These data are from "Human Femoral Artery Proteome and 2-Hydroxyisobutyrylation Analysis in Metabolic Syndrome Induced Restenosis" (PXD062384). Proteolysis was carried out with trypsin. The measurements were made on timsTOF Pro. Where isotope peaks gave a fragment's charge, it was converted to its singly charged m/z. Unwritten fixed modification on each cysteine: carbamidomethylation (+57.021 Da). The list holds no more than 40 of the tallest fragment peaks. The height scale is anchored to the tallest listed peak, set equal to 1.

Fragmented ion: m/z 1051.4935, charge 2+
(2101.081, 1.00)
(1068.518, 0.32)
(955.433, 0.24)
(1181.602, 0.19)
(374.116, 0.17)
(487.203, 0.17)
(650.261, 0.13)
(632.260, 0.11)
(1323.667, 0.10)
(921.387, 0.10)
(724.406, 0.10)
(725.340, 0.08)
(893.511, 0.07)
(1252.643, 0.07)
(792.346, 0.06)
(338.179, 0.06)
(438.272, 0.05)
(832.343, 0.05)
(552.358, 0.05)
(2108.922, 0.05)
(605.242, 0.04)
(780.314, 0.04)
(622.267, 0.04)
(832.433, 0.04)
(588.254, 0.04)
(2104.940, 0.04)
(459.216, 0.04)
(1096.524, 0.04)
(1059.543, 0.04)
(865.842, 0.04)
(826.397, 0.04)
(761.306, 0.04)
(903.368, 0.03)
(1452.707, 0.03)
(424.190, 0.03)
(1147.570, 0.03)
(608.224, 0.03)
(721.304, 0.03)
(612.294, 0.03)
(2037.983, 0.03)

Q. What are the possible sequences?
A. EDELYEAAIIETNCIYR
Conf.: very strong, 99%
Not ruled out: n/a

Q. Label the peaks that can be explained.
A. 338.18 = y2, 374.12 = b3, 487.20 = b4, 632.26 = b5-H2O, 650.26 = b5, 725.34 = y5, 761.31 = b6-H2O, 826.40 = y6, 832.34 = b7-H2O, 903.37 = b8-H2O, 921.39 = b8, 955.43 = y7, 1068.52 = y8, 1147.57 = b10, 1181.60 = y9, 1252.64 = y10, 1323.67 = y11, 1452.71 = y12

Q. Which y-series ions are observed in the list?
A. y2, y5, y6, y7, y8, y9, y10, y11 and y12.

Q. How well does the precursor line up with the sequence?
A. Theory gives m/z 1051.4910; the error is then +2.4 ppm.

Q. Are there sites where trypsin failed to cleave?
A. Missed cleavages: none.